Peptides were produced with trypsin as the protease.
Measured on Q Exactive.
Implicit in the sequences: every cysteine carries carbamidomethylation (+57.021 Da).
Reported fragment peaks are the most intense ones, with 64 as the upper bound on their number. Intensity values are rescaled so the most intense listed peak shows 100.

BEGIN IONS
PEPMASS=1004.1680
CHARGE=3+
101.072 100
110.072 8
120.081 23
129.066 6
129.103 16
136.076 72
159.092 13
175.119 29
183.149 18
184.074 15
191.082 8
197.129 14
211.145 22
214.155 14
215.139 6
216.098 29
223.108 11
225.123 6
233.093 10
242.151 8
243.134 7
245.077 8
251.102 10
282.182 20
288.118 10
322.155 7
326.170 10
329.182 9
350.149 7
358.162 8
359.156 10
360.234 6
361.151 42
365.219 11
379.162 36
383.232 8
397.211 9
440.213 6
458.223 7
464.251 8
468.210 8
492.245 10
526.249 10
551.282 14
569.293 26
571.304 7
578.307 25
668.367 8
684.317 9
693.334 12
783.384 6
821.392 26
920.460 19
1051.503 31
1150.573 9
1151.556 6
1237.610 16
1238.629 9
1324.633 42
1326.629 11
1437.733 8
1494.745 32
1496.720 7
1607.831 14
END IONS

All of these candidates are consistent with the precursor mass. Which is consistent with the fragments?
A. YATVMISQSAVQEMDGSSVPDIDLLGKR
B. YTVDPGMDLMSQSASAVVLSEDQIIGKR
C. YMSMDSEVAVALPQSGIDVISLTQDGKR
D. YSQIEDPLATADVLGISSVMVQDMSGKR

D. Per candidate, the matched b and y ions number 3 for A, 2 for B, 2 for C and 17 for D.

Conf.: 99%
Annotated peaks:
ion	m/z
y1	175.119
y3	360.234
y5	578.307
y6	693.334
y7	821.392
y8	920.460
y9	1051.503
y9 2+	526.249
y10	1150.573
y11	1237.610
y12	1324.633
y13	1437.733
y14	1494.745
y15	1607.831
b2	251.102
b3	379.162
b4	492.245
b2-H2O	233.093
b3-H2O	361.151
a2	223.108
a4	464.251
internal-PL-CO	183.149
internal-PL	211.145
internal-QI-CO	214.155
internal-IE-CO	215.139
internal-SQ	216.098
internal-IE-H2O	225.123
internal-QI	242.151
internal-IE	243.134
internal-ED	245.077
internal-PLA	282.182
internal-TAD	288.118
internal-DPL	326.170
internal-SQI	329.182
internal-IED	358.162
internal-ATAD	359.156
internal-DPLA	397.211
internal-SQIE	458.223
internal-PLATAD	569.293
imm. Q	101.072
imm. Y	136.076